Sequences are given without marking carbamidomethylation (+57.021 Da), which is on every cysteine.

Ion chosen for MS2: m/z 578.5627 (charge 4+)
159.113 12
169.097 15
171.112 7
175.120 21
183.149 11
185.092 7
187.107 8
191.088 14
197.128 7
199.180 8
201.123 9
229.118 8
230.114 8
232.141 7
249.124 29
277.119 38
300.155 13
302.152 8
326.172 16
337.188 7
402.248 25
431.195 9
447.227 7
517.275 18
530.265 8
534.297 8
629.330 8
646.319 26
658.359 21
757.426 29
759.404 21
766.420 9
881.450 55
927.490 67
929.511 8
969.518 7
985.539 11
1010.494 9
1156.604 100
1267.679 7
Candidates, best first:
  KPGFEVVIDATGAVPAIEDGLGR (0.90)
Calculated monoisotopic mass: 2310.2220 Da
Bond coverage: 10 of 22
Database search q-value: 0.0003
Taxon: Streptomyces rimosus
Measured neutral mass: 2310.222 Da
Stretches of unproven order: K1-V6, I8-D9, A10-V14, P15-A16, G20-L21
Explained peaks:
159.113 12 n/a
169.097 15 n/a
171.112 7 n/a
175.120 21 y1
183.149 11 n/a
185.092 7 n/a
187.107 8 n/a
191.088 14 n/a
197.128 7 n/a
199.180 8 n/a
201.123 9 n/a
229.118 8 n/a
230.114 8 int ATG
232.141 7 y2
249.124 29 n/a
277.119 38 n/a
300.155 13 int IDA
302.152 8 int PGF
326.172 16 n/a
337.188 7 n/a
402.248 25 y4
431.195 9 int PGFE
447.227 7 n/a
517.275 18 y5
530.265 8 int PGFEV
534.297 8 n/a
629.330 8 int PGFEVV
646.319 26 y6
658.359 21 b6
757.426 29 b7
759.404 21 y7
766.420 9 n/a
881.450 55 n/a
927.490 67 y9
929.511 8 n/a
969.518 7 n/a
985.539 11 b9
1010.494 9 n/a
1156.604 100 n/a
1267.679 7 b13-H2O

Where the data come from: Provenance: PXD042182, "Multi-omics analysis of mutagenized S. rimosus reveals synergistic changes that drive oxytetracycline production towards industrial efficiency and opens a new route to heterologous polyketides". Sample origin: Streptomyces rimosus subsp. rimosus. Experimental condition: material: cells. Proteins were cut into peptides with trypsin. Instrument for these spectra: Q Exactive HF. Multiply charged fragments may be listed at their singly charged m/z, since the data were charge-deconvoluted.